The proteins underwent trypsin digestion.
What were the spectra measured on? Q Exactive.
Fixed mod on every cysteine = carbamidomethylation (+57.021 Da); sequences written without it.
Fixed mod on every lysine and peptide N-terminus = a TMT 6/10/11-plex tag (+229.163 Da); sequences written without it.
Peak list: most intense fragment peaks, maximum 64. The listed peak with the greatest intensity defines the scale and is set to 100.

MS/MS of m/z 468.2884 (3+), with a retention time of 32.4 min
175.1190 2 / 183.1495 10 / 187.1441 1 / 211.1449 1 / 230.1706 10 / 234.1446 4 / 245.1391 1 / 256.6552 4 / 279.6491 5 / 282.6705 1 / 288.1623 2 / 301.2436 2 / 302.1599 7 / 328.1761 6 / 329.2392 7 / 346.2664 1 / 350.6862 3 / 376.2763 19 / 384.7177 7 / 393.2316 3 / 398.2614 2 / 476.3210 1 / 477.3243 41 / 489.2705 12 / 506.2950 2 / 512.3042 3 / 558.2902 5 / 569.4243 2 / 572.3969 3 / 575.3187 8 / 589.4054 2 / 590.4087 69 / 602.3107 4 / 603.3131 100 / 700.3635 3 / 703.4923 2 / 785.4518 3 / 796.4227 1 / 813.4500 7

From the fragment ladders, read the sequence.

The precursor sits at m/z 468.2884 with charge 3+, so the neutral mass is 1401.843 Da.

Reading from the C-terminal end, the y series starts at water plus a proton (19.018):
y1 376.2763: +357.2585 = K(+229.16)
y2 477.3243: +101.0480 = T
y3 590.4087: +113.0844 = L/I
y4 703.4923: +113.0836 = L/I
Beyond the last y ion, up to the whole peptide (MH+): 699.36 = residues not identified by this step

The b series is read from the N-terminus and starts from a proton (1.007):
b1 329.2392: +328.2319 = V with the terminal +229.16
b2 489.2705: +160.0313 = C(+57.02)
b3 603.3131: +114.0426 = N
b4 700.3635: +97.0504 = P
b5 813.4500: +113.0865 = L/I
Remainder from the last b ion to MH+ minus water: 571.39 = residues not identified by this step

We match the spectrum to VCNPIITK, calculated mass 1401.842 Da. These steps cannot tell L from I.

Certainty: 99%
Fragment ions: 376.2763 is y1+ +K | 477.3243 is y2+ +T | 590.4087 is y3+ +I | 703.4923 is y4+ +I | 329.2392 is b1+ +V | 489.2705 is b2+ +C | 603.3131 is b3+ +N | 700.3635 is b4+ +P | 813.4500 is b5+ +I | 572.3969 is y3-H2O+ | 796.4227 is b5-NH3+ | 301.2436 is a1+ | 575.3187 is a3+ | 785.4518 is a5+ | 183.1495 is PI-CO internal | 211.1449 is PI internal | 230.1706 is cleaved tag